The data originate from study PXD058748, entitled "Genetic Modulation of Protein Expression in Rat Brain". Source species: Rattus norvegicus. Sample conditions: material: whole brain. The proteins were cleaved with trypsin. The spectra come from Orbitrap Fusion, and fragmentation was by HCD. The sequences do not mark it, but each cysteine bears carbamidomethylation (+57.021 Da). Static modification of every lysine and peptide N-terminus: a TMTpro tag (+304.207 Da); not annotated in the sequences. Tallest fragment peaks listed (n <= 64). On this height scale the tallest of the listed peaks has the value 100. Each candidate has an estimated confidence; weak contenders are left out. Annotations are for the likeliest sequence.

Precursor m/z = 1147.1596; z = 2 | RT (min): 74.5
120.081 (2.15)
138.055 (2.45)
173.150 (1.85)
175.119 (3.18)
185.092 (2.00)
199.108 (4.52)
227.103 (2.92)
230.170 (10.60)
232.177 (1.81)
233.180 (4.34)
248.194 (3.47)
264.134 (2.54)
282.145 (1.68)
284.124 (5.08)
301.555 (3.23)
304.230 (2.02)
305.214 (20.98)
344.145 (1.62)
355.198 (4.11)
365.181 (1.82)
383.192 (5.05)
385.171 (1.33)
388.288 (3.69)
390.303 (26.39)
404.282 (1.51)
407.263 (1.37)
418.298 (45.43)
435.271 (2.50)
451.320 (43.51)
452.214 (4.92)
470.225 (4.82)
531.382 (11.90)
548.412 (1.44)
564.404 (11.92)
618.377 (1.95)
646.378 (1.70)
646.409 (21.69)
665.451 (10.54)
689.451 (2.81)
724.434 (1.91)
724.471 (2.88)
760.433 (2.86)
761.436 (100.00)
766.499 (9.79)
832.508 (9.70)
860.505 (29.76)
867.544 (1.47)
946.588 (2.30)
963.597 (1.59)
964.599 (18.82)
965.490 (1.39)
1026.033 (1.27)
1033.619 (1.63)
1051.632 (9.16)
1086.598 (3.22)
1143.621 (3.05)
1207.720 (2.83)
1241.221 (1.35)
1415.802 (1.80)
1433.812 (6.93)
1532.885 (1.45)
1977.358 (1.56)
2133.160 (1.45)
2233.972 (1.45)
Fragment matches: y1 +K at 451.320, y2 +L at 564.404, y3 +T at 665.451, y4 +T at 766.499, y5 +T at 867.544, y6 +P at 964.599, y7 +S at 1051.632, y9 +GV at 1207.720, y11 +PE at 1433.812, y12 +V at 1532.885, b1 +I at 418.298, b2 +L at 531.382, b3 +D at 646.409, b4 +D at 761.436, b5 +V at 860.505, b7 +PE at 1086.598, b8 +G at 1143.621, y6-H2O at 946.588, y7-H2O at 1033.619, y11-H2O at 1415.802, a1 at 390.303, a5 at 832.508, SP internal at 185.092, PT internal at 199.108, PE internal at 227.103, PEG internal at 284.124, LDD internal at 344.145, VPEG internal at 383.192, PEGVS internal at 470.225, whole tag at 305.214
ID: ILDDVPEGVSPTTTLK (near certain, 99%)
PTMs: only the fixed ones; Theoretical neutral mass: 2292.3074 Da; Mass error: -1.2 ppm; Explained intensity: 83%; Bonds covered: 14 of 15; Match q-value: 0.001; Organism: Rattus norvegicus; Measured neutral mass: 2292.305 Da; Stretches of unproven order: P6-E7